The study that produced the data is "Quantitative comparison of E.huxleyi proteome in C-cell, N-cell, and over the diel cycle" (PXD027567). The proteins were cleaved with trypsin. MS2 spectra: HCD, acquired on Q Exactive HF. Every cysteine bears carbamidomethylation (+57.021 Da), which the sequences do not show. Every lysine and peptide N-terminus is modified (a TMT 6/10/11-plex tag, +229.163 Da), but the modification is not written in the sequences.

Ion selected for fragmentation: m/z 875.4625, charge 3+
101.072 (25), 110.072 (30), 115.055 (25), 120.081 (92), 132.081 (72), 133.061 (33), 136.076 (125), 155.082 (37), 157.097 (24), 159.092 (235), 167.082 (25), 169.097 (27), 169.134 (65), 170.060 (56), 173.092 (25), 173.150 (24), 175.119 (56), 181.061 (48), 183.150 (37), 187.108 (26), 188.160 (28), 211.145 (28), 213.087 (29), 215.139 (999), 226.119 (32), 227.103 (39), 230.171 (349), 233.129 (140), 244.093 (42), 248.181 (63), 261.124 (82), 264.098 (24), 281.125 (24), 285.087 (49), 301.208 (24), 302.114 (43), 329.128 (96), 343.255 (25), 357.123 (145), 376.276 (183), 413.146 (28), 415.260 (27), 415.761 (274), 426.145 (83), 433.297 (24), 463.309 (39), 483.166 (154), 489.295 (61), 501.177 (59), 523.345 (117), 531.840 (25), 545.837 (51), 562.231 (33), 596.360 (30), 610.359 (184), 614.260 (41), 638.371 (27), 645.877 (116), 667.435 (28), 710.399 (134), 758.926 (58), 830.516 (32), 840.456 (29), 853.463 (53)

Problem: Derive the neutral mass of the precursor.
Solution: Applying (m/z − 1.00728) × 3 yields 2623.366 Da.

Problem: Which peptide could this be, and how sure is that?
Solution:
1. KQDFLEAEPYWDQSTIPV - 0.99

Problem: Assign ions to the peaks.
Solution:
| m/z | ion |
|---|---|
| 101.072 | Q immonium |
| 120.081 | F immonium |
| 136.076 | Y immonium |
| 159.092 | W immonium |
| 183.150 | int IP-CO |
| 211.145 | int IP |
| 215.139 | y2 |
| 227.103 | int EP |
| 230.171 | intact tag |
| 233.129 | int PY-CO |
| 244.093 | int QD |
| 261.124 | int PY |
| 302.114 | int WD |
| 415.761 | b3^2 |
| 489.295 | b4^2 |
| 545.837 | b5^2 |
| 562.231 | int PYWD |
| 610.359 | b6^2 |
| 645.877 | b7^2 |
| 710.399 | b8^2 |
| 758.926 | b9^2 |
| 830.516 | b3 |
| 840.456 | b10^2 |

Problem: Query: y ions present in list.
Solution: y2.

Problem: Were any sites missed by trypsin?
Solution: Missed cleavages: 1; C-terminal to K1.

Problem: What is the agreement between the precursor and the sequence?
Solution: Theory gives m/z 875.4598; the error is then +3.1 ppm.

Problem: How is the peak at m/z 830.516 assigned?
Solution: mz=830.516; ion=b3; description=the first 3 residues (KQD), charge 1+